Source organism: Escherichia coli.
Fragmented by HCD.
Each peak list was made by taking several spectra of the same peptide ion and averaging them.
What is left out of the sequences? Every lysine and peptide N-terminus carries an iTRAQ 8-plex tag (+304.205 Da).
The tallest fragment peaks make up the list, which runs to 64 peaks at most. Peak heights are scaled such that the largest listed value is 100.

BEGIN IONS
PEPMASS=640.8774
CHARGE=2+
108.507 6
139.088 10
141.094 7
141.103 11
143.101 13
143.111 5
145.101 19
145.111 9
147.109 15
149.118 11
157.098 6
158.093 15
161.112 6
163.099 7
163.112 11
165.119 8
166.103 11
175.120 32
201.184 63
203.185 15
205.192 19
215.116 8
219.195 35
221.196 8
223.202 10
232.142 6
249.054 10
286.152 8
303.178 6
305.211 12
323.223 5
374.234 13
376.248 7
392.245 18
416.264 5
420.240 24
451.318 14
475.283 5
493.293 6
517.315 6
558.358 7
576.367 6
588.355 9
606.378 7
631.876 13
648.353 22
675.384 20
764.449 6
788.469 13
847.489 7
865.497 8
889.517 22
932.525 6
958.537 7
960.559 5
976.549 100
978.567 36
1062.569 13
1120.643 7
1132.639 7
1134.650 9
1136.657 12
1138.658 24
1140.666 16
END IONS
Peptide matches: {"STLSATLAGR": "99%"}
Modifications: only the fixed ones
Elemental formula: C47[13C]7H97N16[15N]O18
Intensity explained: 31%
Bonds covered: 9 of 9
Species: Escherichia coli
Matched peaks:
175.120  y(1)
232.142  y(2)
303.178  y(3)
416.264  y(4)
517.315  y(5)
588.355  y(6)
675.384  y(7)
788.469  y(8)
889.517  y(9)
392.245  b(1)
493.293  b(2)
606.378  b(3)
764.449  b(5)
865.497  b(6)
978.567  b(7)
158.093  y(1)-NH3
215.116  y(2)-NH3
286.152  y(3)-NH3
475.283  b(2)-H2O
847.489  b(6)-H2O
960.559  b(7)-H2O
631.876  prec-H2O(2+)
305.211  cleaved tag